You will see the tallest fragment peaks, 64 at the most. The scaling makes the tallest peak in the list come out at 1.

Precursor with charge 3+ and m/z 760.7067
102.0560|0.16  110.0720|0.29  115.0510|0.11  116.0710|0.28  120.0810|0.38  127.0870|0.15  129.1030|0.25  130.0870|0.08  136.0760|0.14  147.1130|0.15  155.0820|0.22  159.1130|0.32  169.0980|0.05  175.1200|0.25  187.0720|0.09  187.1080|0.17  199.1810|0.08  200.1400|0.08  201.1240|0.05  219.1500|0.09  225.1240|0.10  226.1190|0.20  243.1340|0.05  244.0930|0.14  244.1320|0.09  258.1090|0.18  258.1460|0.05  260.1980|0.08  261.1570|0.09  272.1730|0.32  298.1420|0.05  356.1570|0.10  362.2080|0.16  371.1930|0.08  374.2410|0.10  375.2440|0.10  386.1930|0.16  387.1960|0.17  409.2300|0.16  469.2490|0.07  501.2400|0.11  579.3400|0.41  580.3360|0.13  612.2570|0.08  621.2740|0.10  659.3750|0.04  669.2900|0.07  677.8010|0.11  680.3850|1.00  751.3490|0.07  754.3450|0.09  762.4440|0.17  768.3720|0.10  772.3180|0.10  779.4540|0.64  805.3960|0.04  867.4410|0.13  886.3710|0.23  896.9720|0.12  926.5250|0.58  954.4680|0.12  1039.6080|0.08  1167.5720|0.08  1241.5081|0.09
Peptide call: GGEEDGARNPGSNLFVTGIHPR
Reliability: 99%
Competing matches: none close
Elemental formula: C96H150N32O33 | Calculated mass: 2279.1043 Da | Precursor mass error: -2.6 ppm | Share of listed intensity explained: 57% | Bonds covered: 13 of 21 | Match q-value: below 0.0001 | Protein: RRM domain-containing protein (NCU04164, V5IPH9)
Annotation:
102.0560|0.16(E immonium)  110.0720|0.29(H immonium)  115.0510|0.11(b2)  116.0710|0.28(none)  120.0810|0.38(F immonium)  127.0870|0.15(PG-CO internal)  129.1030|0.25(none)  130.0870|0.08(none)  136.0760|0.14(none)  147.1130|0.15(none)  155.0820|0.22(PG internal)  159.1130|0.32(none)  169.0980|0.05(none)  175.1200|0.25(y1)  187.0720|0.09(GE internal)  187.1080|0.17(none)  199.1810|0.08(none)  200.1400|0.08(none)  201.1240|0.05(VT internal)  219.1500|0.09(none)  225.1240|0.10(none)  226.1190|0.20(none)  243.1340|0.05(none)  244.0930|0.14(b3)  244.1320|0.09(none)  258.1090|0.18(none)  258.1460|0.05(VTG internal)  260.1980|0.08(none)  261.1570|0.09(none)  272.1730|0.32(y2)  298.1420|0.05(none)  356.1570|0.10(NPGS internal)  362.2080|0.16(none)  371.1930|0.08(none)  374.2410|0.10(none)  375.2440|0.10(none)  386.1930|0.16(none)  387.1960|0.17(none)  409.2300|0.16(y3)  469.2490|0.07(none)  501.2400|0.11(none)  579.3400|0.41(y5)  580.3360|0.13(none)  612.2570|0.08(b13-H2O^2+)  621.2740|0.10(none)  659.3750|0.04(none)  669.2900|0.07(b14-NH3^2+)  677.8010|0.11(b14^2+)  680.3850|1.00(y6)  751.3490|0.07(b15^2+)  754.3450|0.09(none)  762.4440|0.17(none)  768.3720|0.10(none)  772.3180|0.10(b8)  779.4540|0.64(y7)  805.3960|0.04(none)  867.4410|0.13(none)  886.3710|0.23(b9)  896.9720|0.12(y17^2+)  926.5250|0.58(y8)  954.4680|0.12(none)  1039.6080|0.08(y9)  1167.5720|0.08(none)  1241.5081|0.09(b13)

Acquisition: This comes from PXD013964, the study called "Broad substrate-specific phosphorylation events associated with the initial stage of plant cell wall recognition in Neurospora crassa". Sample: Neurospora crassa. Conditions of this sample: strain: FGSC 2489; genotype: wild type; medium: Vogel's salts, pre-grown on 2% sucrose; treatment: cellobiose; dose: 0.5%; time: 2 minute. Peptides were generated by digestion with trypsin. Run on Q Exactive.